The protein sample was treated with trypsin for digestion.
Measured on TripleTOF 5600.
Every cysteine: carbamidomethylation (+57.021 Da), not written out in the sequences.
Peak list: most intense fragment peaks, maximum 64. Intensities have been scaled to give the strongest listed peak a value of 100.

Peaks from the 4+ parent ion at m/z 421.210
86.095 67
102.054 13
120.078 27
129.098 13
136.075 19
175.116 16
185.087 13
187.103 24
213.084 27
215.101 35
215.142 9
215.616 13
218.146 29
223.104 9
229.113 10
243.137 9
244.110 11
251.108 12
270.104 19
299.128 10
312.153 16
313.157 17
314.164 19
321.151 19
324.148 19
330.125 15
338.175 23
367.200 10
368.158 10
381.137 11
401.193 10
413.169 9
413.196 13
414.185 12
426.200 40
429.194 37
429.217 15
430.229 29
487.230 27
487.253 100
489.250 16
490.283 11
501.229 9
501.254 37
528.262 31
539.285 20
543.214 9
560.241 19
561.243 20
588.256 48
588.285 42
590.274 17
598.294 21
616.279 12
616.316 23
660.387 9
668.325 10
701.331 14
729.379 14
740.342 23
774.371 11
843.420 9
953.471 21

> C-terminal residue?
Lysine, written K.

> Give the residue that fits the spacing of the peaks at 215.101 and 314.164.
A gap of 99.063 fits valine (V), residue mass 99.068.

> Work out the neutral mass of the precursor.
Using (m/z − 1.00728) × 4, the mass is 1680.811 Da.

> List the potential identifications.
* VDVDVPDVNIEGPDAK, probability 0.99

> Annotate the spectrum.
218.146 -> y2 | 430.229 -> y4 | 215.616 -> y4^2 | 487.253 -> y5 | 616.279 -> y6 | 729.379 -> y7 | 843.420 -> y8 | 215.101 -> b2 | 314.164 -> b3 | 429.194 -> b4 | 528.262 -> b5 | 740.342 -> b7 | 953.471 -> b9 | 413.196 -> y4-NH3 | 598.294 -> y6-H2O | 187.103 -> a2 | 312.153 -> DVP internal | 330.125 -> DVD internal | 668.325 -> PDVNIE internal | 86.095 -> immonium L/I | 102.054 -> immonium E

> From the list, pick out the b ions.
b2, b3, b4, b5, b7 and b9.

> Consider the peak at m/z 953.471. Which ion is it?
Peak at m/z 953.471, assigned b9: the first 9 residues (VDVDVPDVN), charge 1+.

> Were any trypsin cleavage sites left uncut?
Zero missed sites.

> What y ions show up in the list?
y2, y4, y5, y6, y7 and y8.